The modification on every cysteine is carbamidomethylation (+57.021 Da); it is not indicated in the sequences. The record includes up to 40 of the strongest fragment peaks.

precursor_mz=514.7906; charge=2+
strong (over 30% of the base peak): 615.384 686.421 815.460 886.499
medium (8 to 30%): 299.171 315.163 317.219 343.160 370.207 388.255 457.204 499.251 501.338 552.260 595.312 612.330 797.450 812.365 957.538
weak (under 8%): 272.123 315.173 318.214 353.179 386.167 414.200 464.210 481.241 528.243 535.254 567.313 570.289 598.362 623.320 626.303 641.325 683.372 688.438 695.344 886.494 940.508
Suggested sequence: AAAEANLALGK
Match confidence: 99%
Modifications: none | Theoretical neutral mass: 1027.5662 Da | Precursor error: +0.4 ppm | Source protein: Fumarate hydratase class II (fumC, Q9A6I5) | Residues: 54-64 | Measured neutral mass: 1027.567 Da | Stretches of unproven order: L9-K11
Ions assigned: 686.421 y7+, 886.499 y9+, 815.460 y8+, 615.384 y6+, 388.255 y4+, 299.171 int. ANL, 317.219 y3+, 501.338 y5+, 797.450 y8-H2O+, 957.538 y10+, 343.160 b4+, 370.207 int. ANLA, 940.508 y10-NH3+, 695.344 b8-NH3+, 272.123 int. AAE, 414.200 b5+, 386.167 int. AEAN, 641.325 b7+, 623.320 b7-H2O+, 598.362 y6-NH3+, 528.243 b6+

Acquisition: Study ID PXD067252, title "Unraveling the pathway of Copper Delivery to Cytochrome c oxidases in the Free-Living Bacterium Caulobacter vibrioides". In terms of species, the sample is from Caulobacter vibrioides NA1000. Sample conditions: strain: NA1000; material: whole cells. Digestion was done with trypsin. The instrument in this experiment was timsTOF Pro.